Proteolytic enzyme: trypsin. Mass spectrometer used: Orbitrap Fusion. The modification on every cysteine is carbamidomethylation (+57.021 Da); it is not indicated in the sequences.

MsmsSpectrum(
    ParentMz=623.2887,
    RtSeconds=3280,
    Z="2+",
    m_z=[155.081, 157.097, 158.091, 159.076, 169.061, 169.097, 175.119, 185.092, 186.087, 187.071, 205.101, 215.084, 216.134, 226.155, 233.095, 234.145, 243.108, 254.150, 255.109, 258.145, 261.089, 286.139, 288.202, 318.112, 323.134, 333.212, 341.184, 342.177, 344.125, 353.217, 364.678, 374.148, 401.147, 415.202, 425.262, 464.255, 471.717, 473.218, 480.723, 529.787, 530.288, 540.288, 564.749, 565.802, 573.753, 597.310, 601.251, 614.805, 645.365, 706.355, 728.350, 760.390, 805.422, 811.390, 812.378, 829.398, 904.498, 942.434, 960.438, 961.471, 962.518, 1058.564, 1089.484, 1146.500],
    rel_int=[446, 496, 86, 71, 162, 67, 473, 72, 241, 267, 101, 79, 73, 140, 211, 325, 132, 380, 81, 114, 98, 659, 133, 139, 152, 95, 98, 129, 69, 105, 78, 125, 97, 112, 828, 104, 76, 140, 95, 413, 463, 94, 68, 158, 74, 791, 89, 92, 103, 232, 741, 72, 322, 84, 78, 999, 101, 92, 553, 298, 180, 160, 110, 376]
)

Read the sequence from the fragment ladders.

The precursor at m/z 623.2887 with charge 2+ has a neutral mass of 1244.563 Da.

With water plus a proton (19.018) as the starting point, the y ladder from the C-terminus reads:
y1 175.119: +156.101 = R
y2 288.202: +113.083 = L/I
y3 425.262: +137.060 = H
y4 540.288: +115.026 = D
y5 597.310: +57.022 = G
y6 728.350: +131.040 = M
y7 829.398: +101.048 = T
y8 960.438: +131.040 = M
y9 1089.484: +129.046 = E
y10 1146.500: +57.016 = G
MH+ - last y ion: 99.07 = V

Take a proton (1.007) as the start and read the b series from the N-terminus:
b? 157.097: +156.090 = tentatively R, or G + V, order unknown
b? 286.139: +129.042 = E

Match: VGEMTMGDHLR, calculated mass 1244.564 Da. The steps do not tell L from I, so the letters chosen there are not shown by the ladders.

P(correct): 99%
Matched peaks:
mz,ion
157.097,b2
158.091,y1-NH3
159.076,GE-CO internal
169.061,GE-H2O internal
175.119,y1
187.071,GE internal
205.101,MT-CO internal
215.084,MT-H2O internal
233.095,MT internal
258.145,a3
261.089,EM internal
286.139,b3
288.202,y2
318.112,GEM internal
364.678,y6++
415.202,y7++
425.262,y3
471.717,y8-H2O++
480.723,y8++
540.288,y4
564.749,y10-H2O++
573.753,y10++
597.310,y5
728.350,y6
811.390,y7-H2O
812.378,y7-NH3
829.398,y7
942.434,y8-H2O
960.438,y8
1089.484,y9
1146.500,y10
Likely interfering peptide: ANPGVVNQMVSK, charge 2, m/z 622.33; its peaks: b2 186.087, y2 234.145, y3 333.212, y4 464.255, y6 706.355, y7 805.422, y8 904.498, y10 1058.564